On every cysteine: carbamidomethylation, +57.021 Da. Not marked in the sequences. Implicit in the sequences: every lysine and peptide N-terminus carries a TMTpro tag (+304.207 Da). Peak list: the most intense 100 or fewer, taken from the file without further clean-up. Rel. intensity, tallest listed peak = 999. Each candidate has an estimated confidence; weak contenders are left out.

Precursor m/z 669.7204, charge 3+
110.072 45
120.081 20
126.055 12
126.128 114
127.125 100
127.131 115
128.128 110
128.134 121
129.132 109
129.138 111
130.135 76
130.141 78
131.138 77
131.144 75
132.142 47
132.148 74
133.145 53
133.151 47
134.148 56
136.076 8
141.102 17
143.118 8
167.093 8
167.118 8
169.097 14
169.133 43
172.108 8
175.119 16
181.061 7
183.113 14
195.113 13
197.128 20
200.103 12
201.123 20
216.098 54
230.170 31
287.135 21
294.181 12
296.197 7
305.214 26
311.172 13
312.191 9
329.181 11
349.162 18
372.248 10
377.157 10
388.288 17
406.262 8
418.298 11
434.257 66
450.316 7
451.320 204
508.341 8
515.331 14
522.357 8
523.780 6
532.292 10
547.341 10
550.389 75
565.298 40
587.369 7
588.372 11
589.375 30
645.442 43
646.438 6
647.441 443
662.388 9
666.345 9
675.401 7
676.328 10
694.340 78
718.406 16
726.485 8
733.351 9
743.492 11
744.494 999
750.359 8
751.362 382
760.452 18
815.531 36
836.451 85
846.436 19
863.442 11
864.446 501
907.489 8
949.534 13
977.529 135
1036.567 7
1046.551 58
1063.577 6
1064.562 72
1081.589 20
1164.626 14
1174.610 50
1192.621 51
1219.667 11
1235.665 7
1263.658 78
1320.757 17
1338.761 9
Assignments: 126.128 = reporter | 127.125 = reporter | 127.131 = reporter | 128.128 = reporter | 128.134 = reporter | 129.132 = reporter | 129.138 = reporter | 130.135 = reporter | 130.141 = reporter | 131.138 = reporter | 131.144 = reporter | 132.142 = reporter | 132.148 = reporter | 133.145 = reporter | 133.151 = reporter | 134.148 = reporter | 141.102 = int AP-CO | 167.118 = int PP-CO | 169.097 = int AP | 169.133 = int PV-CO | 172.108 = int QA-CO | 183.113 = int LS-H2O | 195.113 = int PP | 197.128 = int PV | 200.103 = int QA | 201.123 = int LS | 216.098 = int SQ | 287.135 = int SQA | 294.181 = int PPV | 305.214 = cleaved tag | 311.172 = int LSQ-H2O | 329.181 = int LSQ | 406.262 = a1 | 434.257 = b1 | 451.320 = y1 | 550.389 = y2 | 565.298 = b2 | 647.441 = y3 | 666.345 = a3 | 676.328 = b3-H2O | 694.340 = b3 | 726.485 = y4-H2O | 733.351 = b4-H2O | 744.494 = y4 | 751.362 = b4 | 815.531 = y5 | 836.451 = a5 | 846.436 = b5-H2O | 864.446 = b5 | 949.534 = a6 | 977.529 = b6 | 1036.567 = a7 | 1046.551 = b7-H2O | 1064.562 = b7 | 1164.626 = a8 | 1174.610 = b8-H2O | 1192.621 = b8 | 1235.665 = a9 | 1263.658 = b9
Leading candidate: EMEGLLSQAPPVK - very strong
Mods: only the fixed ones | Molecular formula: C77[13C]14H153N17[15N]4O26S | Intensity explained: 90% | Backbone bonds with an ion: 12 of 12 | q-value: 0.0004 | Protein match: Spectrin beta chain, erythrocytic-like (LOC103067093, A0A9F2WA83) | Protein positions: 1155-1167 | Species: Python bivittatus | Precursor neutral mass: 2006.139 Da | Order taken from the database: none

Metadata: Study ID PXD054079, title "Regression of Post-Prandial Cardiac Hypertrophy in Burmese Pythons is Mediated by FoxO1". Sample from Python bivittatus. Experimental condition: material: heart ventricle tissue; mixed: pooled feeding timepoints (TMT multiplex). Protease: trypsin. Run on Q Exactive HF-X. Fragment peaks have been charge-reduced to 1+ wherever their charge could be determined.